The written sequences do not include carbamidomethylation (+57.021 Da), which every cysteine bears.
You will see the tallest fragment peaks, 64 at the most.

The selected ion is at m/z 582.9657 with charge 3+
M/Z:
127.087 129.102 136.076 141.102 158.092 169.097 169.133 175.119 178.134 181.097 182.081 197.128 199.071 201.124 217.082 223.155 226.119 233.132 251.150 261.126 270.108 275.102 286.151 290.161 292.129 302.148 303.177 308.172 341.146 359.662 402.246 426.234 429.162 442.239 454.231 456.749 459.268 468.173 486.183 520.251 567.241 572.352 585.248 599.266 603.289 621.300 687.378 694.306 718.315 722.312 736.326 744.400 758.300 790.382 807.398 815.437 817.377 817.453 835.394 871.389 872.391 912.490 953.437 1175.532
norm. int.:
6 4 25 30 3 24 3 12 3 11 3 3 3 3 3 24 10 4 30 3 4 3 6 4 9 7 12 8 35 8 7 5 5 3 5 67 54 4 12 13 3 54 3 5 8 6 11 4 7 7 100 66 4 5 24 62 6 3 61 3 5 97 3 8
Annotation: 141.10 (PA-CO internal), 158.09 (y1-NH3+), 169.10 (PA internal), 169.13 (VP-CO internal), 175.12 (y1+), 197.13 (VP internal), 199.07 (DT-H2O internal), 217.08 (DT internal), 223.16 (a2+), 226.12 (PAG internal), 251.15 (b2+), 270.11 (GPD internal), 286.15 (y3-NH3+), 290.16 (b3-H2O+), 302.15 (b6-H2O++), 303.18 (y3+), 308.17 (b3+), 341.15 (PAGD internal), 359.66 (b7-H2O++), 402.25 (y4+), 429.16 (PDTD internal), 442.24 (y5-NH3+), 454.23 (PAGDI internal), 456.75 (y10++), 459.27 (y5+), 520.25 (b5+), 572.35 (y6+), 603.29 (b6-H2O+), 621.30 (b6+), 687.38 (y7+), 718.32 (b7-H2O+), 736.33 (b7+), 744.40 (y8+), 807.40 (a8+), 815.44 (y9+), 817.38 (b8-H2O+), 835.39 (b8+), 912.49 (y10+), 1175.53 (b12+)
Candidate: HIGPDTDVPAGDIGVGAR
Est. probability: 99%
Mods: none; Calculated mass: 1745.8697 Da; Mass error: +3.2 ppm; Intensity explained: 86%; Neutral mass: 1745.875 Da; Order taken from the database: H1-I2, P4-D5, G16-A17

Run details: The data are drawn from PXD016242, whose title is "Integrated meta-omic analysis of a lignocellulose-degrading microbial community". Sample details: organism: SEM1b microbial consortium (Ruminiclostridium thermocellum, Coprothermobacter proteolyticus, Methanothermobacter thermautotrophicus and others); material: cells from culture; medium: spruce cellulose medium; time: 38 h. Protease for the digest: trypsin. The instrument in this experiment was Q Exactive; ions were fragmented by HCD.